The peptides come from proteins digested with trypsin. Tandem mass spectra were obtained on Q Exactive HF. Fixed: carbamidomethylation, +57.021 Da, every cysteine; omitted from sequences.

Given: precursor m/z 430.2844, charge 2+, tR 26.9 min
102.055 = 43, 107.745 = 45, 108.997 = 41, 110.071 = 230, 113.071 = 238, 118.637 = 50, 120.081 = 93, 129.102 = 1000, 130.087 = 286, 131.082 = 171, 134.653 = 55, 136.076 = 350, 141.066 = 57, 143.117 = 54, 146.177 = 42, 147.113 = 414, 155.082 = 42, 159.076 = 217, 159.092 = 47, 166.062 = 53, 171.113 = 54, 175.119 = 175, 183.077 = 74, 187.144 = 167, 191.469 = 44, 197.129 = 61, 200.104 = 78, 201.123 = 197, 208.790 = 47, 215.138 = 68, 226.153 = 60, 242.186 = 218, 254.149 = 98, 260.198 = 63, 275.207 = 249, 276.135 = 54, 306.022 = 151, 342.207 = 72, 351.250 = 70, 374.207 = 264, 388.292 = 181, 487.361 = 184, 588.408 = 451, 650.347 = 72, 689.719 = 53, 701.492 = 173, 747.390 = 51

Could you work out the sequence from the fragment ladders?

With m/z 430.2844 and charge 2+, the precursor has a neutral mass of 858.554 Da.

We read the y series from the C-terminus, starting from water plus a proton (19.018):
y1 147.113: +128.095 = K
y2 275.207: +128.094 = K
y3 388.292: +113.085 = L/I
y4 487.361: +99.069 = V
y5 588.408: +101.047 = T
y6 701.492: +113.084 = L/I
The last y ion falls 158.07 short of MH+, which corresponds to a gap that may be A + S, or G + T (this step gives no order)

Reading, N- to C-terminus: [gap 158.07]LTVLKK (unresolved stretches are given as masses). Each L may be isoleucine.

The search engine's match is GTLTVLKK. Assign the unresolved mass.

158.07 Da is GT, whose residues add up to 158.069.
Total: 858.554 Da calculated, 858.554 Da from the precursor.

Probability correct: 99%
Ions assigned: 129.102: y1-H2O, 588.408: y5, 147.113: y1, 130.087: y1-NH3, 275.207: y2, 159.076: b2, 487.361: y4, 388.292: y3, 701.492: y6, 131.082: a2, 254.149: b3-H2O, 351.250: y6(2+), 141.066: b2-H2O